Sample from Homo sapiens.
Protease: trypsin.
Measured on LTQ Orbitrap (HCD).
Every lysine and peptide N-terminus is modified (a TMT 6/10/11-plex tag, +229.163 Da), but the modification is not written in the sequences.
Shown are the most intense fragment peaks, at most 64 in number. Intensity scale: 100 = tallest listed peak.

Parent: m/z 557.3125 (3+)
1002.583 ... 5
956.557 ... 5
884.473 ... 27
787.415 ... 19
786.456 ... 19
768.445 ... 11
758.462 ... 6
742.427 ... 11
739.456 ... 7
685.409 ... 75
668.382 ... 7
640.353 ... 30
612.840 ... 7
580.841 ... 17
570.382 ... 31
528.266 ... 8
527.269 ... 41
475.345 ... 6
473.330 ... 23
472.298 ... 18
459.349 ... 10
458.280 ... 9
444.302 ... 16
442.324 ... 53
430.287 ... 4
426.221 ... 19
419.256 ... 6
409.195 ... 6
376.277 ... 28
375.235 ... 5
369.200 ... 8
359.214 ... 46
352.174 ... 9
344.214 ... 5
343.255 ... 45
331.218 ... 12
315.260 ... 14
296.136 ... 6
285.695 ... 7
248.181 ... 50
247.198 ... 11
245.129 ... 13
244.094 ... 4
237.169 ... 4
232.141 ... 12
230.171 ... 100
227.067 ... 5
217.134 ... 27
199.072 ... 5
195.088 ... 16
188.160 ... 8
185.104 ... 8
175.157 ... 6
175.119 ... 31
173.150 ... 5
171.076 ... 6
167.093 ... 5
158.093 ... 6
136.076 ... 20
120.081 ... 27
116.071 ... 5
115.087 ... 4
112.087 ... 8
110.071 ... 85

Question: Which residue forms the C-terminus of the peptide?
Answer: That is arginine (R).

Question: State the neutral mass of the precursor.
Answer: 1668.916 Da, which is the difference m/z − 1.00728 multiplied by 3.

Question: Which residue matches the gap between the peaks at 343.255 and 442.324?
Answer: Gap: 99.069 | Match: valine (V) | Residue mass: 99.068

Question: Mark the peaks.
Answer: 175.119 (y1 +R), 232.141 (y2 +G), 369.200 (y3 +H), 185.104 (y3++), 426.221 (y4 +G), 527.269 (y5 +T), 640.353 (y6 +L), 787.415 (y7 +F), 884.473 (y8 +P), 343.255 (b1 +L), 442.324 (b2 +V), 570.382 (b3 +Q), 685.409 (b4 +D), 786.456 (b5 +T), 158.093 (y1-NH3), 352.174 (y3-NH3), 409.195 (y4-NH3), 668.382 (b4-NH3), 768.445 (b5-H2O), 315.260 (a1), 758.462 (a5), 167.093 (int(GH-CO)), 195.088 (int(GH)), 217.134 (int(PF-CO)), 244.094 (int(QD)), 245.129 (int(PF)), 296.136 (int(TGH)), 110.071 (H immonium), 112.087 (R-NH3 immonium), 120.081 (F immonium), 230.171 (cleaved tag)

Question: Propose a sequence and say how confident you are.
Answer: LVQDTPFLTGHGR - very strong

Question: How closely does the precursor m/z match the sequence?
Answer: Theoretical m/z = 557.3123, thus error = +0.4 ppm.

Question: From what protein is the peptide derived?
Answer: Caspase recruitment domain-containing protein 19 (CARD19, Q96LW7), residues 10 to 22.

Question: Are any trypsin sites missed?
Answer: There are none.